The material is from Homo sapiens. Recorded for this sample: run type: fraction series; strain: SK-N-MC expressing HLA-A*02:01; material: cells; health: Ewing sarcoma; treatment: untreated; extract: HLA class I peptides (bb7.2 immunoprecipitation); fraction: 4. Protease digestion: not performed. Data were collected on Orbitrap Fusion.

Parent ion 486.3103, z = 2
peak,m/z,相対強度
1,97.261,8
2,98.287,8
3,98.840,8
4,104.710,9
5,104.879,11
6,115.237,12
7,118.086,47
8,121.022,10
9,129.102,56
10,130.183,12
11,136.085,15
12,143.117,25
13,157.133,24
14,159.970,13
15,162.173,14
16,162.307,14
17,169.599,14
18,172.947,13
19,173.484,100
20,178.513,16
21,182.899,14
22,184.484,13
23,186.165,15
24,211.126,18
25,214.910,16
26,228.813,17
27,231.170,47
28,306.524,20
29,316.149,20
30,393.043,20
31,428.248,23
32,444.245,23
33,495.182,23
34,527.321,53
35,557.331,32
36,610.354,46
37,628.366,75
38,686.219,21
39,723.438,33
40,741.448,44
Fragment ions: y1 +V = 118.086 | y2 +L = 231.170 | b4 = 428.248 | b5 +V = 527.321 | b6 +T = 628.366 | b7 +L = 741.448 | b6-H2O = 610.354 | b7-H2O = 723.438 | internal DVT = 316.149
Proposed sequence: KLADVTLLV
Confidence in the match: 99%
Other possibilities: none found
Mass error: -0.2 ppm | Bonds covered: 5 of 8 | Protein match: Kelch-like protein 30 (KLHL30, Q0D2K2) | Residues: 31-39 | Taxon: Homo sapiens | Precursor neutral mass: 970.606 Da | Residues the ladder does not order: K1-D4